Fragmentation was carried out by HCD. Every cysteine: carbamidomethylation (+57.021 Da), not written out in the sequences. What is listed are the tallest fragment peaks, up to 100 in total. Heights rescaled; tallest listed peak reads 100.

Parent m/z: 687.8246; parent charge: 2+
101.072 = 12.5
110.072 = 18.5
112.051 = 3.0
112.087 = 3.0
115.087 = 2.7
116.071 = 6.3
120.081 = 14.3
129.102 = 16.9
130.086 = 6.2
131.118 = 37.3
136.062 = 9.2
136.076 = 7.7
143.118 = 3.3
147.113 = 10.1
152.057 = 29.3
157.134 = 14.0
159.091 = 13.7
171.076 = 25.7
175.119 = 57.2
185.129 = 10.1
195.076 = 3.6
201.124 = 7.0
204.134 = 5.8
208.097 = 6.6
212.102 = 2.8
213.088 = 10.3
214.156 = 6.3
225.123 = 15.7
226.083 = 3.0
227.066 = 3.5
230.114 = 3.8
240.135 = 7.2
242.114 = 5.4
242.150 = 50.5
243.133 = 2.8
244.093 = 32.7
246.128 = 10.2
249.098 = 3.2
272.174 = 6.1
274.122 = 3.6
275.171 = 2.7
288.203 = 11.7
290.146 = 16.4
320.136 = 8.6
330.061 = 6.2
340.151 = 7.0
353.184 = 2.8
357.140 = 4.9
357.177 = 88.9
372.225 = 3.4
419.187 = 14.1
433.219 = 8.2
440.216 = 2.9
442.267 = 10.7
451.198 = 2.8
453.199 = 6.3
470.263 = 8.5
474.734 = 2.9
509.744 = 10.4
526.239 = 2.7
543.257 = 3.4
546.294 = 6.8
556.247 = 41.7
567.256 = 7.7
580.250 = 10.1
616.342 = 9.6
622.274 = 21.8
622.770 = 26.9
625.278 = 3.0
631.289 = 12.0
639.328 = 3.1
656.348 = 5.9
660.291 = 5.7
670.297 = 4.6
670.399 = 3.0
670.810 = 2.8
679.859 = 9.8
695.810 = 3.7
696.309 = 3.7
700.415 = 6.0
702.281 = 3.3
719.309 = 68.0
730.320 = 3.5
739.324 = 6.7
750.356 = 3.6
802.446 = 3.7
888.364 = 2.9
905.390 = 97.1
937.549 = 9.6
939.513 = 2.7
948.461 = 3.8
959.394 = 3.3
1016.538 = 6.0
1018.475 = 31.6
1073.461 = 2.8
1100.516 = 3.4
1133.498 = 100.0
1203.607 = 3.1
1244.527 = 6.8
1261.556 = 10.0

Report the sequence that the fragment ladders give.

The precursor is at m/z 687.8246, its charge is 2+, and its neutral mass is 1373.635 Da.

Stepping through the y ions from the C-terminus, beginning from water plus a proton (19.018):
y1 175.119: +156.101 = R
y2 290.146: +115.027 = D
y3 419.187: +129.041 = E
y4 556.247: +137.060 = H
y5 719.309: +163.062 = Y
y6 905.390: +186.081 = W
y7 1018.475: +113.085 = L/I
y8 1133.498: +115.023 = D
y9 1261.556: +128.058 = Q
Last y -> MH+ (whole peptide): 113.09 = L/I

Here is the b series, read from the N-terminus and starting from a proton (1.007):
b2 242.150: +241.143 = a gap (could be L/I + Q, in either order)
b3 357.177: +115.027 = D
b4 470.263: +113.086 = L/I
b5 656.348: +186.085 = W

The assignment is IQDIWYHEDR, and calculation gives its mass as 1373.636 Da. The steps do not tell L from I, so the letters chosen there are not shown by the ladders.

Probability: 99%
Interpreted peaks: imm Q (101.07); imm H (110.07); imm R-NH3 (112.09); imm Y (136.08); imm W (159.09); y1 (175.12); a2 (214.16); b2-NH3 (225.12); b2 (242.15); int(QD) (244.09); y2 (290.15); b3-NH3 (340.15); b3 (357.18); y3 (419.19); a4 (442.27); y6++ (453.20); b4 (470.26); y7++ (509.74); b8++ (543.26); y4 (556.25); y8++ (567.26); y9-H2O++ (622.27); y9-NH3++ (622.77); y9++ (631.29); b5 (656.35); y5-NH3 (702.28); y5 (719.31); y6-NH3 (888.36); y6 (905.39); y7 (1018.48); y8 (1133.50); y9-NH3 (1244.53); y9 (1261.56)